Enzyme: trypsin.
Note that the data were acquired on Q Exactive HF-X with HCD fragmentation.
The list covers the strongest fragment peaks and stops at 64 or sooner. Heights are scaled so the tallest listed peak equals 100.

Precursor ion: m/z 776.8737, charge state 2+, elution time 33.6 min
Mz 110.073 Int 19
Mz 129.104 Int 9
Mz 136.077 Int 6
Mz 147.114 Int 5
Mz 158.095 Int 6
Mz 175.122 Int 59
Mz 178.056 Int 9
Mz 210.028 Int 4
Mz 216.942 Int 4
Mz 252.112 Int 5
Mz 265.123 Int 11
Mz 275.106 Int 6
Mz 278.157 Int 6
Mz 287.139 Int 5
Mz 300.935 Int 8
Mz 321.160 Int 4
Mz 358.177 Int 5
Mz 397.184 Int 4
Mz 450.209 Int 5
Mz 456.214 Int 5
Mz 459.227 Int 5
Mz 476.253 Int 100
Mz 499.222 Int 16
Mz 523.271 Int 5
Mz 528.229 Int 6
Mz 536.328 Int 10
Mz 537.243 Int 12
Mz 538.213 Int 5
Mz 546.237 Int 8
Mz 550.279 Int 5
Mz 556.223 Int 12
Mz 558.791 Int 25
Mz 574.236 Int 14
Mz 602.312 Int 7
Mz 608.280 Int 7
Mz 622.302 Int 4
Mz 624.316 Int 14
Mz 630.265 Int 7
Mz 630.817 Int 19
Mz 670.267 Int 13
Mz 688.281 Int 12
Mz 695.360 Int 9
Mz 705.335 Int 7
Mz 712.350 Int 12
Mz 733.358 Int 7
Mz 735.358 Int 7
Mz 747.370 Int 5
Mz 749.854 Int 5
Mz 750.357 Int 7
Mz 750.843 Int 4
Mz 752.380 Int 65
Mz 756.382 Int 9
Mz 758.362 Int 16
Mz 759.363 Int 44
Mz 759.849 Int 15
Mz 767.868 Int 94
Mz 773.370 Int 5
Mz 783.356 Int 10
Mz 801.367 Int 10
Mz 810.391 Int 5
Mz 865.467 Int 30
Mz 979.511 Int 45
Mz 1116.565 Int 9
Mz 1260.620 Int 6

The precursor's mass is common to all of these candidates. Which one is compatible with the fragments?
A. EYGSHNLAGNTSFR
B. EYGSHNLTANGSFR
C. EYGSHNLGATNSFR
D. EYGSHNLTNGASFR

C.

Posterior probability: 99%
Fragment matches: p-H2O++ (767.868) | y7+ (752.380) | y1+ (175.122) | y9+ (979.511) | y8+ (865.467) | y10++ (558.791) | y12++ (630.817) | imm. H (110.073) | b5+ (574.236) | y5+ (624.316) | b6-H2O+ (670.267) | b5-H2O+ (556.223) | y13++ (712.350) | b6+ (688.281) | a2+ (265.123) | b7-H2O+ (783.356) | b7+ (801.367) | y6+ (695.360) | y10+ (1116.565) | a5+ (546.237) | y11++ (602.312) | y7-NH3+ (735.358) | imm. Y (136.077) | y1-NH3+ (158.095) | b2-H2O+ (275.106) | y12+ (1260.620) | internal ATN (287.139) | internal HN (252.112) | internal TNSF (450.209) | a7+ (773.370) | y4+ (523.271) | y10-NH3++ (550.279) | b9-H2O++ (456.214) | y12-NH3++ (622.302)